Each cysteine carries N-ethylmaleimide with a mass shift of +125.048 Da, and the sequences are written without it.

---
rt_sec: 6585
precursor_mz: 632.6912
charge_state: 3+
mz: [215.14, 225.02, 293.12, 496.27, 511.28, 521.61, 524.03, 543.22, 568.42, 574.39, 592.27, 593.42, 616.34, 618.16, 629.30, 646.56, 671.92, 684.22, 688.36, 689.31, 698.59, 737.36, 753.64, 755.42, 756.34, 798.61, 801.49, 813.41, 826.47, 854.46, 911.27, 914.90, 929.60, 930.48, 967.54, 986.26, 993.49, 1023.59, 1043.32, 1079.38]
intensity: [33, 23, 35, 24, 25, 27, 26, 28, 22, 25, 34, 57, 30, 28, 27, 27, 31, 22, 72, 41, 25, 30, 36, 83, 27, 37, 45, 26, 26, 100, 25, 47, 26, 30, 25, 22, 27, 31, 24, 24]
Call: [+42.0106]-HIALDYVLQINVLQSK
Reliability: fairly confident
Other candidates: none
PTMs: acetylation on the N-terminus
Elemental formula: C87H142N22O25
Mass error: +0.1 ppm
Matched intensity: 42%
Bond coverage: 8 of 15
Measured neutral mass: 1895.052 Da
Residues the ladder does not order: H1-I2, A3-D5, V12-K16
Fragment annotation: 293.12 b2, 574.39 y5, 592.27 b5, 688.36 y6, 689.31 y6 iso1, 737.36 b6-H2O, 755.42 b6, 756.34 b6 iso1, 801.49 y7, 826.47 a7, 854.46 b7, 929.60 y8, 967.54 b8

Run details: Species in the dataset: Homo sapiens and Mus musculus. Conditions of this sample: extract: in-gel tryptic digest. enzyme=trypsin. The instrument in this experiment was Orbitrap Fusion Lumos; ions were fragmented by HCD. Fragment masses are of low resolution, good to about 0.5 m/z.